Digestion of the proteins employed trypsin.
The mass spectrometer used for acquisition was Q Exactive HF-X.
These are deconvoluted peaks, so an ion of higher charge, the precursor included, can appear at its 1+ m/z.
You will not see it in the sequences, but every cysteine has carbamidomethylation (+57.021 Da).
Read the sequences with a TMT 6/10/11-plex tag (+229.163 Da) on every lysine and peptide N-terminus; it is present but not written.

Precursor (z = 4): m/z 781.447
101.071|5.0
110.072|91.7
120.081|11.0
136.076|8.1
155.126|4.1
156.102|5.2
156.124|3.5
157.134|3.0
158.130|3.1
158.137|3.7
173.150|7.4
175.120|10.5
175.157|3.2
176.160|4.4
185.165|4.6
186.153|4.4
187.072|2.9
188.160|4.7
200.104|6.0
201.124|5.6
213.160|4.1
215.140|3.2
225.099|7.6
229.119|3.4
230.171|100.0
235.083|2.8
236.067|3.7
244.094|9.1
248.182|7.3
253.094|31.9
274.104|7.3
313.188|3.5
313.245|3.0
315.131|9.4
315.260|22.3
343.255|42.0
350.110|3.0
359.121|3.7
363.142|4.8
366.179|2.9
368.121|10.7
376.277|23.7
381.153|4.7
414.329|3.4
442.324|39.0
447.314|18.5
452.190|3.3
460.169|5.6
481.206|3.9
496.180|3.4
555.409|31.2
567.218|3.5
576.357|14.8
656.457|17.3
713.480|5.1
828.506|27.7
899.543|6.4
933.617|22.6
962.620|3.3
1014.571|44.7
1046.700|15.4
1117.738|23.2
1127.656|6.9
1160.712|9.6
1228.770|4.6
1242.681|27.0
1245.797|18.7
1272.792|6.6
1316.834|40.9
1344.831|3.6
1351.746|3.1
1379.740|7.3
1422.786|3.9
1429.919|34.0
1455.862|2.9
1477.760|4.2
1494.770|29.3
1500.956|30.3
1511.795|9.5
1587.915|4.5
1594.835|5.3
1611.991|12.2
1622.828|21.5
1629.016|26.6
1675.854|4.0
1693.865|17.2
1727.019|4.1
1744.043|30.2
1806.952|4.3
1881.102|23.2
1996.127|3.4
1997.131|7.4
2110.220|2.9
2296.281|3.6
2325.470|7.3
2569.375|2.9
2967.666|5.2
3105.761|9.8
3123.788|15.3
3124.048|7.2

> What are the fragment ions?
376.28 [y1 +K], 447.31 [y2 +A], 576.36 [y3 +E], 933.62 [y4 +K], 1046.70 [y5 +I], 1117.74 [y6 +A], 1245.80 [y7 +Q], 1316.83 [y8 +A], 1429.92 [y9 +L], 1500.96 [y10 +A], 1629.02 [y11 +Q], 1744.04 [y12 +D], 1881.10 [y13 +H], 1996.13 [y14 +D], 343.26 [b1 +I], 442.32 [b2 +V], 555.41 [b3 +I], 656.46 [b4 +T], 713.48 [b5 +G], 828.51 [b6 +D], 899.54 [b7 +A], 1014.57 [b8 +D], 1127.66 [b9 +I], 1242.68 [b10 +D], 1379.74 [b11 +H], 1494.77 [b12 +D], 1622.83 [b13 +Q], 1693.87 [b14 +A], 1806.95 [b15 +L], 1228.77 [y7-NH3], 1611.99 [y11-NH3], 1727.02 [y12-NH3], 1675.85 [b14-H2O], 315.26 [a1], 414.33 [a2], 1351.75 [a11], 1594.84 [a13], 185.17 [VI-CO internal], 187.07 [DA internal], 200.10 [QA internal], 201.12 [DI-CO internal], 213.16 [VI internal], 215.14 [IT internal], 225.10 [DH-CO internal], 229.12 [DI internal], 244.09 [DQ internal], 253.09 [DH internal], 274.10 [TGD internal], 313.19 [QAL internal], 315.13 [DQA internal], 359.12 [GDAD internal], 366.18 [IDH internal], 368.12 [DHD internal], 381.15 [HDQ internal], 452.19 [HDQA internal], 481.21 [DIDH internal], 496.18 [DHDQ internal], 101.07 [imm Q], 110.07 [imm H], 230.17 [cleaved tag], 1997.13 [y14 isotope]

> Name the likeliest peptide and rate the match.
IVITGDADIDHDQALAQAIKEAK (99%)

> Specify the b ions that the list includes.
b1, b2, b3, b4, b5, b6, b7, b8, b9, b10, b11, b12, b13, b14 and b15.

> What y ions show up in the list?
y1, y2, y3, y4, y5, y6, y7, y8, y9, y10, y11, y12, y13 and y14.